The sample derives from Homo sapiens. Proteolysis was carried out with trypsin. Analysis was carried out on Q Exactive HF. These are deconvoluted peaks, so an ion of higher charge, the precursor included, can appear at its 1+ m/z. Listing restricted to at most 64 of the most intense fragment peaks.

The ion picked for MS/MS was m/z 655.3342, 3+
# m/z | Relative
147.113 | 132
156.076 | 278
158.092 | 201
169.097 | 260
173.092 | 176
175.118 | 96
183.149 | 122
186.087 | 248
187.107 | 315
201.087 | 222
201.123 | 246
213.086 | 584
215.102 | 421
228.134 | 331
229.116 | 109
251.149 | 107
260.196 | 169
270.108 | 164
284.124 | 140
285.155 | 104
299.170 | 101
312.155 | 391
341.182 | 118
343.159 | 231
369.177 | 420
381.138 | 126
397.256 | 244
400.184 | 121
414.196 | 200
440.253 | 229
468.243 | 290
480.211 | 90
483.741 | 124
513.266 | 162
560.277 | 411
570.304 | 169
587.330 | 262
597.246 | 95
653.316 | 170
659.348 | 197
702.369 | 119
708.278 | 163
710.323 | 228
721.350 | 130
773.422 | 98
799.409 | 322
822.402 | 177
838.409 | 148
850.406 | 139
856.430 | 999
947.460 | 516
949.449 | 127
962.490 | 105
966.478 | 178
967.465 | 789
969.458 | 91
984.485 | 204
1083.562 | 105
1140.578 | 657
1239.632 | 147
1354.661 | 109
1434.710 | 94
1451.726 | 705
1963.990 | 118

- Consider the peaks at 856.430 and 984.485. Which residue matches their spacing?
  The separation is 128.055, consistent with glutamine (Q) at residue mass 128.059.

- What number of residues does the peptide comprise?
  Peptide length = 18 residues.

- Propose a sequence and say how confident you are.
  VDINAPDVGVQGPDW[Trp->Kynurenin]HLK (prob. 90%)

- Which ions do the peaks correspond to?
  856.430 (y7) | 967.465 (y8-NH3) | 1451.726 (y13) | 1140.578 (y10) | 213.086 (internal PD) | 215.102 (b2) | 369.177 (internal PDVG) | 312.155 (internal PDV) | 228.134 (internal IN) | 799.409 (y6) | 187.107 (a2) | 468.243 (internal PDVGV) | 587.330 (y4) | 169.097 (internal AP) | 186.087 (internal NA) | 201.123 (internal DI-CO) | 397.256 (y3) | 343.159 (internal DIN) | 984.485 (y8) | 158.092 (internal NA-CO) | 414.196 (internal DINA) | 966.478 (y8-H2O) | 570.304 (y4-NH3) | 260.196 (y2) | 270.108 (internal GPD) | 513.266 (b5) | 284.124 (internal APD) | 147.113 (y1) | 483.741 (y8-H2O++) | 1963.990 (prec) | 229.116 (internal DI) | 251.149 (internal HL) | 962.490 (b10-H2O) | 1083.562 (y9) | 285.155 (internal GVQ) | 299.170 (internal INA) | 1434.710 (y13-NH3)

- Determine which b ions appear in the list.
  b2 and b5.